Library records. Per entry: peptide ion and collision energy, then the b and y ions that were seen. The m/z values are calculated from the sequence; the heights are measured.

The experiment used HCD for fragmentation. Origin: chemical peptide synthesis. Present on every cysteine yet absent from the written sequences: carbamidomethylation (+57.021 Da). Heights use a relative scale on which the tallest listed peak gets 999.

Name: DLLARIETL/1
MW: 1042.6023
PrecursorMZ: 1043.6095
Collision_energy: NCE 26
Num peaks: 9
229.118 40 b(2)
342.202 60 b(3)
413.239 70 b(4)
569.341 130 b(5)
682.425 50 b(6)
811.467 300 b(7)
815.499 50 y(7)
912.515 160 b(8)
928.583 999 y(8)

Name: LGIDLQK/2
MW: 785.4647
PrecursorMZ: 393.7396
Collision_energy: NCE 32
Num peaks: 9
147.113 110 y(1)
171.113 190 b(2)
275.171 220 y(2)
308.687 10 y(5)++
388.255 230 y(3)
399.224 180 b(4)
503.282 370 y(4)
616.366 220 y(5)
673.388 999 y(6)

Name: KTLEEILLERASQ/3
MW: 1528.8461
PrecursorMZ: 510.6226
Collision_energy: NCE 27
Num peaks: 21
147.076 140 y(1)
234.108 70 y(2)
301.163 20 b(5)++
305.146 20 y(3)
343.234 10 b(3)
352.190 230 y(6)++
357.705 30 b(6)++
408.732 140 y(7)++
414.247 50 b(7)++
461.247 140 y(4)
472.277 40 b(4)
590.289 769 y(5)
601.319 450 b(5)
613.361 90 b(10)++
648.880 110 b(11)++
692.396 190 b(12)++
703.373 999 y(6)
714.403 899 b(6)
816.457 230 y(7)
827.487 380 b(7)
940.571 20 b(8)

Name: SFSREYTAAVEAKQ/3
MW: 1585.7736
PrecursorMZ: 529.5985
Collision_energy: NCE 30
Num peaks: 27
147.076 490 y(1)
235.108 140 b(2)
275.171 430 y(2)
287.663 280 y(5)++
304.145 20 b(5)++
323.182 40 y(6)++
346.208 559 y(3)
358.701 20 y(7)++
385.677 30 b(6)++
436.201 130 b(7)++
471.719 200 b(8)++
475.251 999 y(4)
478.241 60 b(4)
507.238 120 b(9)++
574.320 799 y(5)
607.283 90 b(5)
645.357 659 y(6)
676.844 410 y(12)++
716.394 340 y(7)
750.378 30 y(13)++
770.347 280 b(6)
817.441 50 y(8)
871.394 370 b(7)
942.432 549 b(8)
1013.469 529 b(9)
1112.537 30 b(10)
1312.617 30 b(12)

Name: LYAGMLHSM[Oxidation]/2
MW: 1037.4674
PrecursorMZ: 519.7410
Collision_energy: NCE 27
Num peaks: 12
166.053 190 y(1)
253.085 30 y(2)
277.155 330 b(2)
348.192 50 b(3)
381.667 10 y(7)++
390.144 120 y(3)
463.199 40 y(8)++
503.228 70 y(4)
634.269 40 y(5)
691.290 280 y(6)
762.327 999 y(7)
925.391 200 y(8)

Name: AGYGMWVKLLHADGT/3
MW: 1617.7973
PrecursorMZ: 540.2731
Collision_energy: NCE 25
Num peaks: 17
120.066 120 y(1)
129.066 220 b(2)
292.129 50 b(3)
363.151 20 y(4)
427.740 30 y(8)++
500.210 90 y(5)
570.314 120 y(10)++
613.294 50 y(6)
628.834 30 b(11)++
635.834 80 y(11)++
664.353 929 b(12)++
726.378 30 y(7)
745.877 849 y(13)++
750.377 90 b(14)++
774.387 999 y(14)++
854.473 70 y(8)
953.541 40 y(9)

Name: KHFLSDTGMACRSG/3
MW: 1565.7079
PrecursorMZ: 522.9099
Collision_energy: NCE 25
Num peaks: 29
163.071 25 y(2)
240.105 25 y(4)++
266.161 37 b(2)
275.624 185 y(5)++
319.172 49 y(3)
341.144 160 y(6)++
364.690 123 b(6)++
369.655 74 y(7)++
413.230 37 b(3)
415.214 160 b(7)++
420.179 86 y(8)++
443.725 210 b(8)++
479.203 432 y(4)
509.245 284 b(9)++
521.208 25 y(10)++
526.314 62 b(4)
544.763 136 b(10)++
550.240 999 y(5)
577.750 25 y(11)++
613.346 25 b(5)
651.284 12 y(12)++
681.281 210 y(6)
702.829 25 b(12)++
728.373 86 b(6)
738.302 284 y(7)
829.420 62 b(7)
839.350 49 y(8)
886.442 222 b(8)
1017.482 49 b(9)

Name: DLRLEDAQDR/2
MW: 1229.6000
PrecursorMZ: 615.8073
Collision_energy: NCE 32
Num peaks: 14
175.119 160 y(1)
229.118 20 b(2)
385.219 30 b(3)
489.242 250 y(4)
501.752 30 y(8)++
558.294 999 y(9)++
604.269 50 y(5)
627.346 90 b(5)
733.311 50 y(6)
742.373 180 b(6)
813.410 30 b(7)
846.395 90 y(7)
941.469 50 b(8)
1056.496 90 b(9)

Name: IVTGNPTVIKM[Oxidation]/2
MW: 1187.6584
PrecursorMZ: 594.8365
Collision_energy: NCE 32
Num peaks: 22
166.053 240 y(1)
213.160 619 b(2)
294.148 599 y(2)
314.207 110 b(3)
352.704 150 y(6)++
371.229 20 b(4)
407.232 370 y(3)
409.726 30 y(7)++
485.272 90 b(5)
488.760 20 y(9)++
506.301 90 y(4)
538.294 10 y(10)++
582.325 50 b(6)
607.348 80 y(5)
683.372 180 b(7)
704.401 899 y(6)
782.441 40 b(8)
818.444 120 y(7)
875.466 250 y(8)
895.525 20 b(9)
976.513 999 y(9)
1075.582 120 y(10)

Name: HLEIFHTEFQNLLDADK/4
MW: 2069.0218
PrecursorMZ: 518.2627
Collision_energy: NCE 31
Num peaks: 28
147.113 180 y(1)
224.606 20 y(4)++
251.150 290 b(2)
262.140 230 y(2)
281.148 40 y(5)++
333.177 330 y(3)
380.193 50 b(3)
389.206 60 b(6)++
439.730 100 b(7)++
448.204 849 y(4)
466.226 20 b(11)+++
477.569 20 y(12)+++
493.277 50 b(4)
504.251 609 b(8)++
561.288 999 y(5)
564.286 110 y(14)+++
577.785 689 b(9)++
640.345 70 b(5)
641.814 629 b(10)++
674.372 100 y(6)
698.836 679 b(11)++
755.378 60 b(12)++
777.404 70 b(6)
788.415 80 y(7)
878.452 40 b(7)
1007.495 40 b(8)
1154.563 50 b(9)
1282.621 10 b(10)